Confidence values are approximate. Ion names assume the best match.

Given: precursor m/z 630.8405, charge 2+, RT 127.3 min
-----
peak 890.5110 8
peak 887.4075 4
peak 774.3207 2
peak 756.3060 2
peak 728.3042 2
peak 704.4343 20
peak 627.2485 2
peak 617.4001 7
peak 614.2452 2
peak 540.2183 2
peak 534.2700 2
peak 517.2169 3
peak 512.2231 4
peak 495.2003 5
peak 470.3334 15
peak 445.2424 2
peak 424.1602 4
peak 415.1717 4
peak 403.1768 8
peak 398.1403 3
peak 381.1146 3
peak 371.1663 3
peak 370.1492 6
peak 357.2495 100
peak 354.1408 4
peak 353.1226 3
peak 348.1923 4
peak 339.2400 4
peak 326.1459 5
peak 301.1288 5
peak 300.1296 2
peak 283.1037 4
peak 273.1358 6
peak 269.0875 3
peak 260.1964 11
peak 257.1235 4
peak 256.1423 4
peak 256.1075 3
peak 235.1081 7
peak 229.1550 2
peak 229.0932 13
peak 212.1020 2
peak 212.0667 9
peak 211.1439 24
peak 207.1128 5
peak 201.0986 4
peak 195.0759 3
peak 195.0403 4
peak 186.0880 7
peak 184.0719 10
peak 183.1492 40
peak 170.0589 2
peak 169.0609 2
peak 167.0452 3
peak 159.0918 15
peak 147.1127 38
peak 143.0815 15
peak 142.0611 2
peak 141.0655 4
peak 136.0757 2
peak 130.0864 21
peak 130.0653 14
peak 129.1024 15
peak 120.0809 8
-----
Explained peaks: 147.11 y1 +K, 260.20 y2 +I, 357.25 y3 +P, 470.33 y4 +L, 617.40 y5 +F, 704.43 y6 +S, 890.51 y7 +W, 143.08 b2 +AA, 257.12 b3 +N, 371.17 b4 +N, 129.10 y1-H2O, 130.09 y1-NH3, 339.24 y3-H2O, 354.14 b4-NH3, 540.22 b5-NH3, 627.25 b6-NH3, 774.32 b7-NH3, 887.41 b8-NH3, 183.15 int. LP-CO, 186.09 int. AN, 201.10 int. NN-CO, 207.11 int. SF-CO, 211.14 int. LP, 229.09 int. NN, 235.11 int. SF, 273.14 int. NW-CO, 300.13 int. ANN, 301.13 int. NW, 348.19 int. SFL, 415.17 int. NNW, 445.24 int. SFLP, 534.27 int. WSFL, 120.08 Imm-F, 159.09 Imm-W
Best match: AANNWSFLPIK
Probability: 99%
Could also be: none
Modified residues: none; Precursor mass error: +0.2 ppm; Explained intensity: 77%; Bonds covered: 9 of 10; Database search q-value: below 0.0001; Protein: 2',3'-cyclic-nucleotide 2'-phosphodiesterase/3'-nucleotidase (cpdB, B4F2Y1); Species: Proteus mirabilis; Residues whose order the peaks leave open: none

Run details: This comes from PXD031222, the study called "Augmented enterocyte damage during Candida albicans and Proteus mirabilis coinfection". The study covers Candida albicans and Proteus mirabilis HI4320. Protease used: trypsin. The instrument in this experiment was Q Exactive HF.